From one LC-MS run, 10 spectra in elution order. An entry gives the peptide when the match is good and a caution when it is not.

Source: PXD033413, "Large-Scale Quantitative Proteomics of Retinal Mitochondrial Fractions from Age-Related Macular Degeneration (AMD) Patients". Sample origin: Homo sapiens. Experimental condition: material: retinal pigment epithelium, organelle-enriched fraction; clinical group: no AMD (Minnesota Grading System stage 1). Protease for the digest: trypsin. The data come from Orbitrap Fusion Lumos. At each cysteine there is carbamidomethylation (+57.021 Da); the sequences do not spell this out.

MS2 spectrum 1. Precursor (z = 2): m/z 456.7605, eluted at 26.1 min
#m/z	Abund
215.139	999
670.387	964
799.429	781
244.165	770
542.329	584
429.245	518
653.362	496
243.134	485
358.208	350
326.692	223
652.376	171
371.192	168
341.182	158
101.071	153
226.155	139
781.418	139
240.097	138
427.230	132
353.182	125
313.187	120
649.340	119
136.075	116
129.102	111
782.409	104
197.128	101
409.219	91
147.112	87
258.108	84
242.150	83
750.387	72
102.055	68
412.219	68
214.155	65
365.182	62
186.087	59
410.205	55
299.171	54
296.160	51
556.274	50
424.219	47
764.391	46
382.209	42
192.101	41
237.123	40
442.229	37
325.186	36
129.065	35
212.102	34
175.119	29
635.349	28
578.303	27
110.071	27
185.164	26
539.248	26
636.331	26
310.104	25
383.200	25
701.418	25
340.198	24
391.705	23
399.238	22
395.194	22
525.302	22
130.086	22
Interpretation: IEQLANPK (99%)
Modified residues: none | Explained intensity: 83% | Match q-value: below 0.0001 | Protein match: Sodium- and chloride-dependent transporter XTRP3 (SLC6A20, Q9NP91) | Order taken from the database: none
Marked peaks: 101.071 imm. Q | 102.055 imm. E | 129.102 y1-H2O+ | 130.086 y1-NH3+ | 147.112 y1+ | 186.087 int AN | 212.102 int NP | 214.155 int QL-CO | 215.139 a2+ | 226.155 y2-H2O+ | 240.097 int EQ-H2O | 242.150 int QL | 243.134 b2+ | 244.165 y2+ | 258.108 int EQ | 299.171 int LAN | 313.187 int QLA | 340.198 y3-H2O+ | 341.182 y3-NH3+ | 353.182 b3-H2O+ | 358.208 y3+ | 371.192 b3+ | 391.705 y7-NH3++ | 412.219 y4-NH3+ | 427.230 int QLAN | 429.245 y4+ | 442.229 int EQLA | 525.302 y5-NH3+ | 542.329 y5+ | 653.362 y6-NH3+ | 670.387 y6+ | 781.418 y7-H2O+ | 782.409 y7-NH3+ | 799.429 y7+

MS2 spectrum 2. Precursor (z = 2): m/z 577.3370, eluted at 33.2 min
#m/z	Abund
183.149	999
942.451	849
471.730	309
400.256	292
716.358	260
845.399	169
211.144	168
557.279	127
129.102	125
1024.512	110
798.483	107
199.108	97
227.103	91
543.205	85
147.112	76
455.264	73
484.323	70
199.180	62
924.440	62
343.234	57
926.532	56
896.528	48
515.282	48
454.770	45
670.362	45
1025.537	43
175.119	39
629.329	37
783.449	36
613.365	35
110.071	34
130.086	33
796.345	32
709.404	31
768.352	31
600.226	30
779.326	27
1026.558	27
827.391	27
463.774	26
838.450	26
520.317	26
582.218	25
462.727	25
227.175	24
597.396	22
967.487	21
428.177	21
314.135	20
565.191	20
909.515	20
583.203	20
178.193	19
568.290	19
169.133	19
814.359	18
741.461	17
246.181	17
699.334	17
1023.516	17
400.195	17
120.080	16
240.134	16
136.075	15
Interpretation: KELLLPGNNR (90%)
Modified residues: none | Explained intensity: 7% | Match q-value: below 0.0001 | Protein match: Intercellular adhesion molecule 1 (ICAM1, P05362) | Order taken from the database: K1-E2, P6-N9
Marked peaks: 175.119 y1+ | 240.134 b2-H2O+ | 343.234 a3+ | 557.279 y5+ | 597.396 b5+ | 670.362 y6+ | 783.449 y7+ | 896.528 y8+

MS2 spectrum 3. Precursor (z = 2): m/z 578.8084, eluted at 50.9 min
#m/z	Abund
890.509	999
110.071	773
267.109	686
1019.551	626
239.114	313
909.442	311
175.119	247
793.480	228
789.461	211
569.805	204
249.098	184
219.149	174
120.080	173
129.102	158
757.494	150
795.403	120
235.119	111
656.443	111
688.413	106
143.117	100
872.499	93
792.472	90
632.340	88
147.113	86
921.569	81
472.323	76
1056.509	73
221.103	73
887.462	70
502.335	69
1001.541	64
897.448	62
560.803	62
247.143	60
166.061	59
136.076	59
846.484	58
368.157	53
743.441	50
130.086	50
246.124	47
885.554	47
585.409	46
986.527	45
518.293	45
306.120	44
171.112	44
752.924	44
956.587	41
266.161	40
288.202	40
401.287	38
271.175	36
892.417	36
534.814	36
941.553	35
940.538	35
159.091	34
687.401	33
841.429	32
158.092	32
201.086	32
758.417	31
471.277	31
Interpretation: HETTWTILR (99%)
Modified residues: none | Explained intensity: 58% | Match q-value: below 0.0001 | Protein match: Mitochondrial Rho GTPase 2 (RHOT2, Q8IXI1) | Order taken from the database: none
Marked peaks: 110.071 imm. H | 158.092 y1-NH3+ | 159.091 imm. W | 175.119 y1+ | 239.114 a2+ | 249.098 b2-H2O+ | 267.109 b2+ | 271.175 y2-NH3+ | 288.202 y2+ | 368.157 b3+ | 401.287 y3+ | 502.335 y4+ | 569.805 precursor-H2O++ | 688.413 y5+ | 789.461 y6+ | 872.499 y7-H2O+ | 890.509 y7+ | 1001.541 y8-H2O+ | 1019.551 y8+
Looks chimeric with: VFNYNTLER/2 at m/z 578.29, with 247.143 b2+ | 518.293 y4+ | 632.340 y5+ | 795.403 y6+ | 909.442 y7+ | 1056.509 y8+

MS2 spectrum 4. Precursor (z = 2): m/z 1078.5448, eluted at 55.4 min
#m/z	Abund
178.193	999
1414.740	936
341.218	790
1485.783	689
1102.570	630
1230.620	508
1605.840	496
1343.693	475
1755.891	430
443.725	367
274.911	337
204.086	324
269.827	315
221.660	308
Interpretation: AQNSAAQAAIQGALNGPDHPPK (90%)
Modified residues: none | Explained intensity: 59% | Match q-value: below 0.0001 | Protein match: Neuron navigator 3 (NAV3, Q8IVL0) | Order taken from the database: A1-S4, A5-Q7, G12-H19, P20-K22
Marked peaks: 341.218 y3+ | 1102.570 y11+ | 1230.620 y12+ | 1343.693 y13+ | 1414.740 y14+ | 1485.783 y15+ | 1755.891 y18+

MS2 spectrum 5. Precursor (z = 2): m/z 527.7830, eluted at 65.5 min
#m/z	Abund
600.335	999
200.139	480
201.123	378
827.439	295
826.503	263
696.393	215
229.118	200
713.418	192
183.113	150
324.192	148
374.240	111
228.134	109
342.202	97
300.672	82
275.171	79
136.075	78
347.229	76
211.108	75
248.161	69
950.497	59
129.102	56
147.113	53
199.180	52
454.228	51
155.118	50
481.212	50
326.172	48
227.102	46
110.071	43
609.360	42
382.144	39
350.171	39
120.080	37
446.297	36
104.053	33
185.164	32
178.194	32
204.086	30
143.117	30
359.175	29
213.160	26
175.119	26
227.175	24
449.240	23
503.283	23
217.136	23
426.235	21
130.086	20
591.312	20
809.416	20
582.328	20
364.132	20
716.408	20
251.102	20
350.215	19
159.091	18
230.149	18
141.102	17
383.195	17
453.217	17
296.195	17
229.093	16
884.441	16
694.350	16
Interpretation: NLMSYVVTK (99%)
Modified residues: none | Explained intensity: 34% | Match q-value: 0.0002 | Protein match: LETM1 domain-containing protein 1 (LETMD1, Q6P1Q0) | Order taken from the database: N1-L2
Marked peaks: 104.053 imm. M | 129.102 y1-H2O+ | 130.086 y1-NH3+ | 136.075 imm. Y | 147.113 y1+ | 200.139 a2+ | 211.108 b2-NH3+ | 228.134 b2+ | 230.149 y2-H2O+ | 248.161 y2+ | 347.229 y3+ | 350.171 int SYV | 359.175 b3+ | 364.132 int MSY-H2O | 382.144 int MSY | 446.297 y4+ | 449.240 int SYVV | 481.212 int MSYV | 609.360 y5+ | 696.393 y6+ | 809.416 y7-H2O+ | 827.439 y7+
Looks chimeric with: EVLLPEVGAK/2 at m/z 527.81, with 229.118 b2+ | 275.171 y3+ | 342.202 b3+ | 374.240 y4+ | 503.283 y5+ | 600.335 y6+ | 713.418 y7+ | 826.503 y8+

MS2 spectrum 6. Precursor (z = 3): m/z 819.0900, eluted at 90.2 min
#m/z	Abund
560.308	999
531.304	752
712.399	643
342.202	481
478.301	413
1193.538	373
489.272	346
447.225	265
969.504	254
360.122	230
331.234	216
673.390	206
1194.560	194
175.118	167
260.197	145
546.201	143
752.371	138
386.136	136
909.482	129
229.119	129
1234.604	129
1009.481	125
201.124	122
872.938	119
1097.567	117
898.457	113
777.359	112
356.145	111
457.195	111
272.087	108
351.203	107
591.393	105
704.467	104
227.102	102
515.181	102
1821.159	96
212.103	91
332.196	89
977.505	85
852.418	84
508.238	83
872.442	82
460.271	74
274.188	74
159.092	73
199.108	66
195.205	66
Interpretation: SDSVIHLQEIVHQAADPETLPR (90%)
Modified residues: none | Explained intensity: 27% | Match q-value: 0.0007 | Protein match: Zinc finger FYVE domain-containing protein 26 (ZFYVE26, Q68DK2) | Order taken from the database: S1-I5, H6-E9, I10-V11, A15-D16, P17-P21
Marked peaks: 175.118 y1+ | 272.087 b3-H2O+ | 342.202 int EIV | 712.399 y6+ | 872.442 b16++ | 872.938 b16++ isotope | 898.457 y8+ | 969.504 y9+ | 977.505 y17++ | 1009.481 b9+ | 1097.567 y10+ | 1234.604 y11+

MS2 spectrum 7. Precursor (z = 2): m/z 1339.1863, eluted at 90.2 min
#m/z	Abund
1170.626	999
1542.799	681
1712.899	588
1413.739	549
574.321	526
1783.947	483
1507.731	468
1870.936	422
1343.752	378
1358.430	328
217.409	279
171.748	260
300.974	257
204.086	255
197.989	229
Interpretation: YKPEFAASAGIEATAPETGVIAQEVK (60%)
Marked peaks: 574.321 y5+ | 1170.626 y11+ | 1413.739 y14+ | 1507.731 b15+ | 1542.799 y15+ | 1712.899 y17+ | 1783.947 y18+

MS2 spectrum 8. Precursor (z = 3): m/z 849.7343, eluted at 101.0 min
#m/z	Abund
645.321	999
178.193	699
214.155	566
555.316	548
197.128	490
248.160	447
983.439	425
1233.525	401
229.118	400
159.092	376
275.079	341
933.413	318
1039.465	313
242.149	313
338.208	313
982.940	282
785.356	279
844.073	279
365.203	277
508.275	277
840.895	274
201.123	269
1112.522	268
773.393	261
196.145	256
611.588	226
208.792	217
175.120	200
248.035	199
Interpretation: QLIDLGYLSSSHWNCGAPGQDTK (90%)
Modified residues: only the fixed ones | Explained intensity: 60% | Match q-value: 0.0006 | Protein match: Dual serine/threonine and tyrosine protein kinase (DSTYK, Q6XUX3) | Order taken from the database: Q1-L2, I3-D4, G6-H12, W13-N14, G16-A17, P18-D21, T22-K23
Marked peaks: 159.092 imm. W | 201.123 int LS | 214.155 a2+ | 229.118 int ID | 242.149 b2+ | 248.160 y2+ | 275.079 int NC | 338.208 b3-NH3+ | 645.321 y6+ | 773.393 y8+ | 844.073 precursor-NH3+++ | 933.413 y9+ | 982.940 y18++ | 983.439 y18++ isotope | 1039.465 y19++ | 1233.525 y11+

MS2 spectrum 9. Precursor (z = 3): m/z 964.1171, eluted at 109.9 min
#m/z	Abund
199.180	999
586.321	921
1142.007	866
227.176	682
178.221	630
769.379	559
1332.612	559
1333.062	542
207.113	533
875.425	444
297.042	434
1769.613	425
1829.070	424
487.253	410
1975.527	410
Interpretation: LLSFFGYDQAESEVEKYDENLHEK (60%)
Marked peaks: 199.180 a2+ | 207.113 y3++ | 227.176 b2+ | 769.379 y6+ | 1142.007 y19++ | 1332.612 y22++

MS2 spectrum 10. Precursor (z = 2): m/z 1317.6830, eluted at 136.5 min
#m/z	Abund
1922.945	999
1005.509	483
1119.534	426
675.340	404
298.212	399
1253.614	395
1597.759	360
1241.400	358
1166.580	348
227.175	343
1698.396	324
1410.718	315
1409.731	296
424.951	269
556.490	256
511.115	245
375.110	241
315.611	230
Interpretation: LIAVDISPVESTGVSHFATYVAAMR (90%)
Modified residues: none | Explained intensity: 56% | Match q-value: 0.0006 | Protein match: sn-1-specific diacylglycerol lipase ABHD11 (ABHD11, Q8NFV4) | Order taken from the database: D5-I6, P8-E10, S11-V14, H16-R25
Marked peaks: 227.175 b2+ | 298.212 b3+ | 1005.509 y19++ | 1119.534 y21++ | 1166.580 y10+ | 1253.614 y11+ | 1597.759 y15+ | 1922.945 y18+